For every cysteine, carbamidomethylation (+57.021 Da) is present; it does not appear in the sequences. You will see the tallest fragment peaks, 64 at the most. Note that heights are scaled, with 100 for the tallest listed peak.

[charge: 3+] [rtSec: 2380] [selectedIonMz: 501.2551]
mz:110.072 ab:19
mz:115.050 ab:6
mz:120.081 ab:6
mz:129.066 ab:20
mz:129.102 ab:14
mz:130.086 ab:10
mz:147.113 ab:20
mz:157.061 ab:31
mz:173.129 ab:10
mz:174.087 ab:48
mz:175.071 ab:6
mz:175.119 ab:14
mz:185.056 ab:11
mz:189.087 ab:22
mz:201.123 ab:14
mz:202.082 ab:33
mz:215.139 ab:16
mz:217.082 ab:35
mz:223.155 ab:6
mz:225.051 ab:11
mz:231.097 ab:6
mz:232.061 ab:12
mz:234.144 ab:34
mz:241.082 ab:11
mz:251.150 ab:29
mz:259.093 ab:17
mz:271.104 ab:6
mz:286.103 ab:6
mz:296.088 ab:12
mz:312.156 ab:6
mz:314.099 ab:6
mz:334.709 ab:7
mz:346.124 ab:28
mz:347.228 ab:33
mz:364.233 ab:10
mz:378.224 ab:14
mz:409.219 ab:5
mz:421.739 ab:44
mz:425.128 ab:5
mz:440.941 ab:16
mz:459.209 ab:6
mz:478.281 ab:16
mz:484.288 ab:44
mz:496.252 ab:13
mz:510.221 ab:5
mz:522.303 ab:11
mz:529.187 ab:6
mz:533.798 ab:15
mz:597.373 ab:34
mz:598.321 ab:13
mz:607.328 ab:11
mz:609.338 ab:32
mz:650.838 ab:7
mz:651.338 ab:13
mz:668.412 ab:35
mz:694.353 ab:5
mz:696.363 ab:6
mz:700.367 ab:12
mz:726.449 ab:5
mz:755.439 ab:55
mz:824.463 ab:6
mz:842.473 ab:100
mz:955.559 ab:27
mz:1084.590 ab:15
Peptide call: NSSEELSSALHLSK
Estimated probability: 99%
PTMs: none
Molecular formula: C62H104N18O25
Monoisotopic mass: 1500.7420 Da
Protein match: N-terminal EF-hand calcium-binding protein 1 (NECAB1, Q8N987)
Location: 13-26
Observed mass: 1500.743 Da
Residues whose order the peaks leave open: none
Identified fragments: y1 147.113, y2 234.144, y3 347.228, y4 484.288, y5 597.373, y6 668.412, y6²⁺ 334.709, y7 755.439, y7²⁺ 378.224, y8 842.473, y8²⁺ 421.739, y9 955.559, y9²⁺ 478.281, y10 1084.590, y11²⁺ 607.328, y12²⁺ 650.838, y13²⁺ 694.353, b2 202.082, y1-H2O 129.102, y1-NH3 130.086, y8-H2O 824.463, y10-H2O²⁺ 533.798, y11-H2O²⁺ 598.321, b2-NH3 185.056, b3-H2O 271.104, b5-H2O 529.187, a2 174.087, internal-SS-H2O 157.061, internal-LS-CO 173.129, internal-SS 175.071, internal-SE-CO 189.087, internal-LS 201.123, internal-SE 217.082, internal-LH-CO 223.155, internal-EE-CO 231.097, internal-EE-H2O 241.082, internal-LH 251.150, internal-EE 259.093, internal-SEE 346.124, internal-LHL 364.233, internal-SALH 409.219, internal-SEEL 459.209, H immonium 110.072

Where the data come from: Source organism: Homo sapiens. These are HCD spectra.